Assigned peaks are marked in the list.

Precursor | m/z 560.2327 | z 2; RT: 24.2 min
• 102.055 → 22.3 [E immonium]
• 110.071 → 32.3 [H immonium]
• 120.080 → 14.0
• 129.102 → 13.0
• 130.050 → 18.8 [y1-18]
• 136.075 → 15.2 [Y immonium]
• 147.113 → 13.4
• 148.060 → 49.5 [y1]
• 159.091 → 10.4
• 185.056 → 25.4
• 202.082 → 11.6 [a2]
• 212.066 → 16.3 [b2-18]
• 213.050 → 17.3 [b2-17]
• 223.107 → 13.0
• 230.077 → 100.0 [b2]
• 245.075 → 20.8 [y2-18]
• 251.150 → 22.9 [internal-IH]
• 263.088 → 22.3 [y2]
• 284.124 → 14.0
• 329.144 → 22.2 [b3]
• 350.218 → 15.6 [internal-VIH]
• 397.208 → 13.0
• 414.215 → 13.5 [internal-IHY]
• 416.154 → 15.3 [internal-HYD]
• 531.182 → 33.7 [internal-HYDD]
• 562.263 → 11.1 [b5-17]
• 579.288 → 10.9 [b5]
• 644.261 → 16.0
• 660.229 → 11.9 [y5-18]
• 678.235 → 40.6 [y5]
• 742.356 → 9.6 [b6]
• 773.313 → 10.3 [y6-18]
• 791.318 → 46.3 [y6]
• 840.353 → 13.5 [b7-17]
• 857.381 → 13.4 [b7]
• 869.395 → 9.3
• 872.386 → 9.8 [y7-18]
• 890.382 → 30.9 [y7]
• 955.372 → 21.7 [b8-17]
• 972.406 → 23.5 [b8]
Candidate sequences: {"DNVIHYDDE": "99%"}
Mass error: -0.7 ppm | Intensity explained: 83% | Bond coverage: 7 of 8 | Precursor neutral mass: 1118.451 Da | Cleavage: one end was not made by the enzyme

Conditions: Sample conditions: run type: standard; material: synthetic tryptic peptide pool. Instrument: Orbitrap Fusion ETD; fragmentation: HCD. These are synthetic peptides, not a digest.